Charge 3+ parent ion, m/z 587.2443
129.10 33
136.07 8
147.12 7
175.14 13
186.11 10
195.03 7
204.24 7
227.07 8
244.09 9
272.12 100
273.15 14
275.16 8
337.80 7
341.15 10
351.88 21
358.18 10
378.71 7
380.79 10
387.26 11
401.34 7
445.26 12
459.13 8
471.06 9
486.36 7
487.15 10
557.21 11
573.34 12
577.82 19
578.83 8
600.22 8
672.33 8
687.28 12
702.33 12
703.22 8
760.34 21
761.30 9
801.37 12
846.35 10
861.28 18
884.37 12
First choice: SKGHYEVTGS(ph)DDEAGK - 80% / SKGHYEVT(ph)GSDDEAGK - 15%
The site of the modification is ambiguous.
Observed mass: 1758.711 Da
Peak identities for the leading candidate:
* 129.10 = y1-H2O
* 136.07 = imm. Y
* 147.12 = y1
* 186.11 = y2-H2O
* 204.24 = y2
* 275.16 = y3
* 351.88 = b6^2+
* 380.79 = y8-H3PO4^2+
* 387.26 = y4-NH3
* 573.34 = b5
* 702.33 = b6
* 760.34 = y8-H3PO4
* 761.30 = y8-H3PO4 iso1
* 801.37 = b7 or y7
* 861.28 = y9-H3PO4

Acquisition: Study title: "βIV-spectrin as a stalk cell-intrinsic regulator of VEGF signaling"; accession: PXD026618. Derived from Mus musculus. Conditions of this sample: material: endothelial cells. Measured on Orbitrap Fusion Lumos. The fragment scans are low resolution (about ±0.5 m/z).